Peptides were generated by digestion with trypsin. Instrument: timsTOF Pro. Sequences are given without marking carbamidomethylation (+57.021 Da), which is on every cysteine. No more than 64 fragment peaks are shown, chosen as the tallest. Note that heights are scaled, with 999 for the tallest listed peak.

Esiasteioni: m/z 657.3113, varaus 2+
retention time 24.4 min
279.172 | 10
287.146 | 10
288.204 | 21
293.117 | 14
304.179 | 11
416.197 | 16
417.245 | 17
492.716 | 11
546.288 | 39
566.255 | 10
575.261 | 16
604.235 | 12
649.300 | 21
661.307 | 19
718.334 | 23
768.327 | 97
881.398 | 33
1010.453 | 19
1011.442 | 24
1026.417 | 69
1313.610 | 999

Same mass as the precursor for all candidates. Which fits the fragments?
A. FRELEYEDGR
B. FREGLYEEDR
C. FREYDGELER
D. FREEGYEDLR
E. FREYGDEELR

Candidate E: FREYGDEELR. Matches (b and y ions) = 4 for A, 3 for B, 7 for C, 5 for D and 10 for E.

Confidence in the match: 99%
Fragment matches:
* 287.15 = b2-NH3
* 288.20 = y2
* 304.18 = b2
* 416.20 = b3-NH3
* 417.25 = y3
* 546.29 = y4
* 575.26 = y9-NH3++
* 661.31 = y5
* 718.33 = y6
* 768.33 = b6
* 881.40 = y7
* 1010.45 = y8
* 1026.42 = b8
* 1313.61 = precursor